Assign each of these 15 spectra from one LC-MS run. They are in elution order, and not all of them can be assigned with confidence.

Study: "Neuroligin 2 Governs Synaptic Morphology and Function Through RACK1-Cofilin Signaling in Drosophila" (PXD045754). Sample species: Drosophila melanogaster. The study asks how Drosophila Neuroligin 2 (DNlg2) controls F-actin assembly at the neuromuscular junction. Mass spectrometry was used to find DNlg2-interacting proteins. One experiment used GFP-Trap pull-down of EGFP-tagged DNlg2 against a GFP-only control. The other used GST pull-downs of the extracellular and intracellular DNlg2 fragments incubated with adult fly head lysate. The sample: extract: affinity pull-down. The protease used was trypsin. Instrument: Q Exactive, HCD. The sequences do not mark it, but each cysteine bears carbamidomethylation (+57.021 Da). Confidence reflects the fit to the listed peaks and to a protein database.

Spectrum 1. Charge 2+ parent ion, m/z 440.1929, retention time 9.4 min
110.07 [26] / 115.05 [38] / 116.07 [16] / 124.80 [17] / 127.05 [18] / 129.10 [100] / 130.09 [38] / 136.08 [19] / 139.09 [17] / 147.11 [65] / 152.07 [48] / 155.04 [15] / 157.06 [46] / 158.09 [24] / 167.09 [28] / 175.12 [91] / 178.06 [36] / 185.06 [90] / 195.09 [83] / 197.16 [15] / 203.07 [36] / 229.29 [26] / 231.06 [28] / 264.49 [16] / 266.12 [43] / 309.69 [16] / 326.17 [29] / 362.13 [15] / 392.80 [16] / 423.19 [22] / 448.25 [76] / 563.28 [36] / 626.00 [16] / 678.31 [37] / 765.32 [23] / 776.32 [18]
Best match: NSDDSSVR
How sure: probable, 90%
Protein's organism: Drosophila melanogaster | Neutral mass: 878.371 Da
What each peak is: y1-NH3 at 158.09, y1 at 175.12, b2-NH3 at 185.06, y4 at 448.25, y5 at 563.28, y6 at 678.31

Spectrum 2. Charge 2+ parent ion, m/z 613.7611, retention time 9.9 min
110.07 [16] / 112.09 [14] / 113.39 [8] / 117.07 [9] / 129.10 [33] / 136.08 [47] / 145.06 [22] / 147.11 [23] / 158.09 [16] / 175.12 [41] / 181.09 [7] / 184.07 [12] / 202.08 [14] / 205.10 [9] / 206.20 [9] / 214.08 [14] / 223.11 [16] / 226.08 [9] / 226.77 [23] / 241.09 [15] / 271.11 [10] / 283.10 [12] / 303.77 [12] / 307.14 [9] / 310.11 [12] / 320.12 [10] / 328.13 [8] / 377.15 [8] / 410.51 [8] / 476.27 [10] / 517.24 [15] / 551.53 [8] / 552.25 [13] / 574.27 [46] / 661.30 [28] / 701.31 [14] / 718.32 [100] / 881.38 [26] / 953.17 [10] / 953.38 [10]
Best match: no peptide assigned
Neutral mass: 1225.508 Da

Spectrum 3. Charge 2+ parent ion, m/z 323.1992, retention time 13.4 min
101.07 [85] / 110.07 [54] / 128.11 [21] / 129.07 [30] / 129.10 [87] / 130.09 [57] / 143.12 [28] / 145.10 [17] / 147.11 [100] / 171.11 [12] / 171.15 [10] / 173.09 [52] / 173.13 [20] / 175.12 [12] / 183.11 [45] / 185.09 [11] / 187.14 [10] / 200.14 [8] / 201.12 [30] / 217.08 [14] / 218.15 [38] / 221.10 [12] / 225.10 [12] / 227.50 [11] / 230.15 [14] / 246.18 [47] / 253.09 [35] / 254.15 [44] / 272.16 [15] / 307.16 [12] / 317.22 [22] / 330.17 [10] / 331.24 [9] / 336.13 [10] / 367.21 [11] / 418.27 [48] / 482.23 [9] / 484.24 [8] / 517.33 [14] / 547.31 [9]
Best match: GAVTAVK
How sure: probable, 90%
Neutral mass: 644.384 Da
What each peak is: a2 at 101.07, b2 at 129.07, y1-H2O at 129.10, y1-NH3 at 130.09, int AV-CO at 143.12, int TA-CO at 145.10, y1 at 147.11, int AV at 171.11, int TA at 173.09, a3 at 200.14, y4-NH3^2 at 201.12, y2 at 246.18, int AVT-H2O at 254.15, int AVT at 272.16, y3 at 317.22, y4 at 418.27, y5 at 517.33

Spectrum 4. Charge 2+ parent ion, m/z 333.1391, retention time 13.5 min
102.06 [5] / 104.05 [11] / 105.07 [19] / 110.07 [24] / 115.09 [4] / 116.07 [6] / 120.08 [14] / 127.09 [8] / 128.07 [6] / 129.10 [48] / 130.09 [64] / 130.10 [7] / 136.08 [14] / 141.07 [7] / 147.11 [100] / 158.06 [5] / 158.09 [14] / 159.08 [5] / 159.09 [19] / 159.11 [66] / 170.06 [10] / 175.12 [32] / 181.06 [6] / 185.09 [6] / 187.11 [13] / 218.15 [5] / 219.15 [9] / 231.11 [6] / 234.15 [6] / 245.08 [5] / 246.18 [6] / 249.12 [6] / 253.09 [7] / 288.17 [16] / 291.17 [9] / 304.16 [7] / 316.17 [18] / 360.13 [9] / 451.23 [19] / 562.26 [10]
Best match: unassigned
Neutral mass: 664.264 Da

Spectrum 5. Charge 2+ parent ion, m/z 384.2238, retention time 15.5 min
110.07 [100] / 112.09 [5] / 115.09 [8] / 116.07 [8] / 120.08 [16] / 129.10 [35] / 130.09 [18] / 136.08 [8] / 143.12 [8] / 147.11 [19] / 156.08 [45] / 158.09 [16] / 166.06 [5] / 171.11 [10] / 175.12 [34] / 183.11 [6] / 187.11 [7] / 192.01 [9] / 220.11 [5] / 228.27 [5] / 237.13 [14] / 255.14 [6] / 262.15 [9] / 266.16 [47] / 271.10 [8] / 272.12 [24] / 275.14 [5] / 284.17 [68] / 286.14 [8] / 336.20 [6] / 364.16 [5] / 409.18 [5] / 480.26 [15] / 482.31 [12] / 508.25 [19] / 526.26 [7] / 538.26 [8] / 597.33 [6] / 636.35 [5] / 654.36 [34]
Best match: IGDVVHK
How sure: probable, 85%
Neutral mass: 766.433 Da
What each peak is: immonium H at 110.07, y1-H2O at 129.10, y1-NH3 at 130.09, a2 at 143.12, y1 at 147.11, b2 at 171.11, int VH at 237.13, y2-H2O at 266.16, int GDV at 272.12, y2 at 284.17, b3 at 286.14, int VVH at 336.20, y4 at 482.31, y5 at 597.33, y6-H2O at 636.35, y6 at 654.36

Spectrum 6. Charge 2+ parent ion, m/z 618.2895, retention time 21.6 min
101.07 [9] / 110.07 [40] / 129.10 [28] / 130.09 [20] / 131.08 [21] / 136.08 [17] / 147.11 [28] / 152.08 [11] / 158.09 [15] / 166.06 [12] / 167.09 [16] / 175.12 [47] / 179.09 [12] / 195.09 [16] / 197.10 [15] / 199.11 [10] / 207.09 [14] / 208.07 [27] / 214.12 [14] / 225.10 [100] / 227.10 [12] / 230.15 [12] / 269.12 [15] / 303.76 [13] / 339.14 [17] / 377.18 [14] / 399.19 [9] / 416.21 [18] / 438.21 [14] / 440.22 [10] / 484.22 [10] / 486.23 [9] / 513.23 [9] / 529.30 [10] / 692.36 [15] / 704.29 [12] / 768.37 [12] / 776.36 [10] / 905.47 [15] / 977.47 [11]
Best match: no reliable match
Neutral mass: 1234.564 Da

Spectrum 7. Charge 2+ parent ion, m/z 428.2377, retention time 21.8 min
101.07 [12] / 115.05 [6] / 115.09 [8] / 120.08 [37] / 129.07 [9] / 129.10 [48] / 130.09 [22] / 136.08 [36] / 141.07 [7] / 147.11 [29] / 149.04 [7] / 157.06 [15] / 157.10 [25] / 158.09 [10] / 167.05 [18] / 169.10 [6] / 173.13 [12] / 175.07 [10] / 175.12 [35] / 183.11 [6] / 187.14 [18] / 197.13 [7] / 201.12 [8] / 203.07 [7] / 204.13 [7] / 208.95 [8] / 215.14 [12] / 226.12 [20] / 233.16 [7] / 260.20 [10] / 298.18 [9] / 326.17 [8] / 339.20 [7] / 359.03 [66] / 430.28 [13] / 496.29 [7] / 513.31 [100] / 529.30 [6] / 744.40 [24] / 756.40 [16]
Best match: VGADPQLR
How sure: likely, 65%
Neutral mass: 854.461 Da
What each peak is: immonium Q at 101.07, a2 at 129.10, b2 at 157.10, y1-NH3 at 158.09, y1 at 175.12, int PQL at 339.20, y4-NH3 at 496.29, y4 at 513.31, y7 at 756.40

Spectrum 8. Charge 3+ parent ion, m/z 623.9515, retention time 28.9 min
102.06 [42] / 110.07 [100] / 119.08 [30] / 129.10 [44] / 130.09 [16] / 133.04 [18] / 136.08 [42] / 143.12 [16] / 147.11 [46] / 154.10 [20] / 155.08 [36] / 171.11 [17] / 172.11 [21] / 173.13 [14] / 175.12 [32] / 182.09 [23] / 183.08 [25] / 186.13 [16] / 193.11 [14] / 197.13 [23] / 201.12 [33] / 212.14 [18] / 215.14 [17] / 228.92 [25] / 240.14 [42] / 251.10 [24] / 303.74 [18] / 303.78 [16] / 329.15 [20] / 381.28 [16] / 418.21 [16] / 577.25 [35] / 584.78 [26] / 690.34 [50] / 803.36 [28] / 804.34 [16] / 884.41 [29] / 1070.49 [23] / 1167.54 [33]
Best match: QAEITCPGEGHLCANGR
How sure: probable, 90%
Neutral mass: 1868.833 Da
What each peak is: immonium E at 102.06, immonium H at 110.07, immonium C(cam) at 133.04, a2 at 172.11, y1 at 175.12, b2-H2O at 182.09, b2-NH3 at 183.08, y5 at 577.25, y6 at 690.34, y8 at 884.41, y10 at 1070.49, y11 at 1167.54

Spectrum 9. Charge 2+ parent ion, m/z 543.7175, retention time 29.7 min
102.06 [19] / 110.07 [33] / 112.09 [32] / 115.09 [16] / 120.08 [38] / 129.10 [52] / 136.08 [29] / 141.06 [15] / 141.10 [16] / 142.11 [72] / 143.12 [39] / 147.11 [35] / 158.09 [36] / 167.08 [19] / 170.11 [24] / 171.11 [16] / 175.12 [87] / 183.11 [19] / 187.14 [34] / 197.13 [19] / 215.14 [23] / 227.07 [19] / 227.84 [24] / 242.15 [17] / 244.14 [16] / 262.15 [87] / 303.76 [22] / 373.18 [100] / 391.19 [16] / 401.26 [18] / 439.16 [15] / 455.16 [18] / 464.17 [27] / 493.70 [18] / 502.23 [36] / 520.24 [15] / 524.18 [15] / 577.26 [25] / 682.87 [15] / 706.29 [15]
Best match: unidentified
Neutral mass: 1085.420 Da

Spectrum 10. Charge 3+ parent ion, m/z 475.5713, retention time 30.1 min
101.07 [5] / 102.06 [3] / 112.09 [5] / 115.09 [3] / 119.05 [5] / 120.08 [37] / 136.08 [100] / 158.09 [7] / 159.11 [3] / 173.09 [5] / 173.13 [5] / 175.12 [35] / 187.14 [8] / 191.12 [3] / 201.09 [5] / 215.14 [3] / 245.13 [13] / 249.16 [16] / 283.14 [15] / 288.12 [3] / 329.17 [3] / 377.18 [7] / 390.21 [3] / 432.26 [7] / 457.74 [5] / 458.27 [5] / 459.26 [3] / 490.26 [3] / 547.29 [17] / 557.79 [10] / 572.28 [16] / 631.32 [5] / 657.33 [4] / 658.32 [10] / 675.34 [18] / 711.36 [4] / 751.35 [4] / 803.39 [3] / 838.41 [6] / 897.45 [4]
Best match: YFAESVRPGNER
How sure: likely, 80%
Neutral mass: 1423.692 Da
What each peak is: immonium E at 102.06, immonium R-NH3 at 112.09, immonium F at 120.08, immonium Y at 136.08, y1-NH3 at 158.09, int AE-CO at 173.09, y1 at 175.12, int AE at 201.09, a2 at 283.14, int AES at 288.12, y8^2 at 457.74, y10^2 at 557.79, y5 at 572.28, y11^2 at 631.32, y6-NH3 at 711.36

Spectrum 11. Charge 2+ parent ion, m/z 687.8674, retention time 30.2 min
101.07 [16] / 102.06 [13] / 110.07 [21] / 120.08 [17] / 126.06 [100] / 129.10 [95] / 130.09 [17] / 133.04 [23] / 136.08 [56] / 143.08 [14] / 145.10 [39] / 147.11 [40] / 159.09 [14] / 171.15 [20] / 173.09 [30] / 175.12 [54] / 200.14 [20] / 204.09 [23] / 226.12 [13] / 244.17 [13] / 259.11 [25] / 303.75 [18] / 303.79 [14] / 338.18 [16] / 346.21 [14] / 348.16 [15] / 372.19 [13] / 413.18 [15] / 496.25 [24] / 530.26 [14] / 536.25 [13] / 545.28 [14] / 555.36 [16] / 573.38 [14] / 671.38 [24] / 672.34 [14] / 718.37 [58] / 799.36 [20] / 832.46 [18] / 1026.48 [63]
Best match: none found
Neutral mass: 1373.720 Da

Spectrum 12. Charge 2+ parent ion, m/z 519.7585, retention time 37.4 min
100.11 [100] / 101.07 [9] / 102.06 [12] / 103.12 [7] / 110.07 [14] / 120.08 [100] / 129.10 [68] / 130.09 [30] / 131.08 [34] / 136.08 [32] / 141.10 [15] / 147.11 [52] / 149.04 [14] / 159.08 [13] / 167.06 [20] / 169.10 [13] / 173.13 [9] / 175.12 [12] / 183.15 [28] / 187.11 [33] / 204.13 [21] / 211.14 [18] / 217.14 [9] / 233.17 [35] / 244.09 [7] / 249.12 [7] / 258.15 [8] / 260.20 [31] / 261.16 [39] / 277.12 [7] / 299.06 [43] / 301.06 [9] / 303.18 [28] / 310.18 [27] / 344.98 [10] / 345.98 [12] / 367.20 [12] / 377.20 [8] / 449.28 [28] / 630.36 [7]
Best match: SAFENLTEK
How sure: unlikely, 30%
Neutral mass: 1037.502 Da
What each peak is: immonium E at 102.06, immonium F at 120.08, y1-H2O at 129.10, y1-NH3 at 130.09, a2 at 131.08, y1 at 147.11, b2 at 159.08, y2-H2O at 258.15, y3 at 377.20

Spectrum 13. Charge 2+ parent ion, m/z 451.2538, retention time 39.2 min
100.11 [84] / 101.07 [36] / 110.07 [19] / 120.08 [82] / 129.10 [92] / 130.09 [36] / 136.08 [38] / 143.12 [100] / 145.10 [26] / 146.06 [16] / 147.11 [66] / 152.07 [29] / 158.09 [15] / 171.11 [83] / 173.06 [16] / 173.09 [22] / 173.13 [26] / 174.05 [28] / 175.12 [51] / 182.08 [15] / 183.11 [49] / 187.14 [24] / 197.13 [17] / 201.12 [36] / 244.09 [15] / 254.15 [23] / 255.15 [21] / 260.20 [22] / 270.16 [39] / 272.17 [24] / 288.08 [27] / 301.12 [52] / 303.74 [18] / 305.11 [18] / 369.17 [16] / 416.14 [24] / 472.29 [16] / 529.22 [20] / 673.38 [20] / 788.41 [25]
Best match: LDGDQLLK
How sure: probable, 90%
Neutral mass: 900.493 Da
What each peak is: immonium Q at 101.07, y1-H2O at 129.10, y1-NH3 at 130.09, y1 at 147.11, a2 at 201.12, y2 at 260.20, b5 at 529.22, y6 at 673.38, y7 at 788.41

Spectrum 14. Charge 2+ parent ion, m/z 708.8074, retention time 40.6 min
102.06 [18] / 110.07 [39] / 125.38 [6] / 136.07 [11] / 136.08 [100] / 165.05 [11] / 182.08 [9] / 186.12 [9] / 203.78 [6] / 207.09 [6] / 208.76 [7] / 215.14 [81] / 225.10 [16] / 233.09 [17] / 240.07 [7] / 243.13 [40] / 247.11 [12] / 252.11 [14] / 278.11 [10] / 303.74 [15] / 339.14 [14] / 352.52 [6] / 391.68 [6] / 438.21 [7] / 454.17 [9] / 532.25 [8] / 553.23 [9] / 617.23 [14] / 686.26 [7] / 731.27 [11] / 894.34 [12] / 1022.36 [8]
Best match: no reliable match
Neutral mass: 1415.600 Da

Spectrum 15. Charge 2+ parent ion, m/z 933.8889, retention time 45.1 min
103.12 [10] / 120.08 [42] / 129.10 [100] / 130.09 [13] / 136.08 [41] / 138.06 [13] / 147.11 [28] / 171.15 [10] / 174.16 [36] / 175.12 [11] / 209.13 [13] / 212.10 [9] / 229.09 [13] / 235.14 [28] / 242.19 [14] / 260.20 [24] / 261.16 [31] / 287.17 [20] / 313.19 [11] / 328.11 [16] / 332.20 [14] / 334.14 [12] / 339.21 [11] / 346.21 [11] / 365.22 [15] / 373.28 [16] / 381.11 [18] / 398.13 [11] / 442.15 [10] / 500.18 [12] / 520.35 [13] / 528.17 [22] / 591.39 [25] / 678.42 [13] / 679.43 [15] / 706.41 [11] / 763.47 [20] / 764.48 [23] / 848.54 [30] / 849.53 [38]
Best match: no reliable match
Neutral mass: 1865.763 Da